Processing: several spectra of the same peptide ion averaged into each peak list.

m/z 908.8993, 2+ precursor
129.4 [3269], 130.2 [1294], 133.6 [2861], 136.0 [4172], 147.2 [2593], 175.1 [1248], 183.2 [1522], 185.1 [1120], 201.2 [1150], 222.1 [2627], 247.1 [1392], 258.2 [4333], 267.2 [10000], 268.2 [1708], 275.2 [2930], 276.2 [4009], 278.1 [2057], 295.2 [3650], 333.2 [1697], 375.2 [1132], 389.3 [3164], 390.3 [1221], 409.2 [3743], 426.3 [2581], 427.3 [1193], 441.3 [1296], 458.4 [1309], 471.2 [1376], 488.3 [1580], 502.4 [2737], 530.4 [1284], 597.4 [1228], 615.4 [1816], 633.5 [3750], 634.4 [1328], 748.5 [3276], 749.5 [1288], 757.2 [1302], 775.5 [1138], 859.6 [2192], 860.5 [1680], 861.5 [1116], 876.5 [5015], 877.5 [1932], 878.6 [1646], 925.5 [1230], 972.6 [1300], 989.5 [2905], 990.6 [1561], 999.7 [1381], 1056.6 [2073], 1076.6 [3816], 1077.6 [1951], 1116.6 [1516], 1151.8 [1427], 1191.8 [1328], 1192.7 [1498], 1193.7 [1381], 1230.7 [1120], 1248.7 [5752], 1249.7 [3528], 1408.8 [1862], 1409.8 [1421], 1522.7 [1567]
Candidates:
#1 MYNC(cam)GDSIQDMLIEK | confident, 99%
Molecular formula: C75H121N19O27S3; Cleavages seen: 13 of 14; Stretches of unproven order: M1-Y2
Peak labels:
136.0: imm. Y
147.2: y1
258.2: y2-H2O
267.2: a2
276.2: y2
295.2: b2
389.3: y3
409.2: b3
502.4: y4
615.4: y5-H2O
633.5: y5
634.4: y5 13C
748.5: y6
749.5: y6 13C
876.5: y7
877.5: y7 13C
972.6: y8-NH3
989.5: y8
990.6: y8 13C
1076.6: y9
1077.6: y9 13C
1191.8: y10
1230.7: y11-H2O
1248.7: y11
1249.7: y11 13C
1408.8: y12
1409.8: y12 13C
1522.7: y13

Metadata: This sample is of Zea mays origin. Which fragmentation method? HCD. Fragment m/z values are accurate only to about 0.5.